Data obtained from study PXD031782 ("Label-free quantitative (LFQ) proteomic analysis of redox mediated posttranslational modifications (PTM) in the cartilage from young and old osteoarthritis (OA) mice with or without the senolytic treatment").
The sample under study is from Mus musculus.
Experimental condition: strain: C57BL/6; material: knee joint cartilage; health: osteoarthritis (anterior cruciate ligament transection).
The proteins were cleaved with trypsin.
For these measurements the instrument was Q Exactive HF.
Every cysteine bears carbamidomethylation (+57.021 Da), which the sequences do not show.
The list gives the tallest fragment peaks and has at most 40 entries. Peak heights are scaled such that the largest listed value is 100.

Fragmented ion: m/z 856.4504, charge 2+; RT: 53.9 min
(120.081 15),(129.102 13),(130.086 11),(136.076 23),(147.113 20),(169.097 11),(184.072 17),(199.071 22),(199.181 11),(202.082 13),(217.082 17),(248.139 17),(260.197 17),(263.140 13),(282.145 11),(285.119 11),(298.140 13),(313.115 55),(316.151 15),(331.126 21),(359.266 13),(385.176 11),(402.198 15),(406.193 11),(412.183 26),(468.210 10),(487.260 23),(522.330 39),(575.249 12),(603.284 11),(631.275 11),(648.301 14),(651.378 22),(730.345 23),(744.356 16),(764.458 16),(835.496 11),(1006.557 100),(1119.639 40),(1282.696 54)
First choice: GGSQ(+0.98)VYIGNALEYVLK (prob. 0.99)
Modified residues: deamidation on Q4; Molecular formula: C78H122N18O25; Precursor error: +2.0 ppm; Bonds covered: 12 of 15; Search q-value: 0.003; Organism: Mus musculus; Observed mass: 1710.886 Da
Annotation:
147.113 y1
260.197 y2
359.266 y3
522.330 y4
651.378 y5
764.458 y6
835.496 y7
1006.557 y9
1119.639 y10
1282.696 y11
202.082 b3
331.126 b4
129.102 y1-H2O
130.086 y1-NH3
184.072 b3-H2O
313.115 b4-H2O
412.183 b5-H2O
575.249 b6-H2O
199.071 internal SQ(+0.98)-H2O
217.082 internal SQ(+0.98)
263.140 internal VY
298.140 internal SQ(+0.98)V-H2O
316.151 internal SQ(+0.98)V
136.076 imm(Y)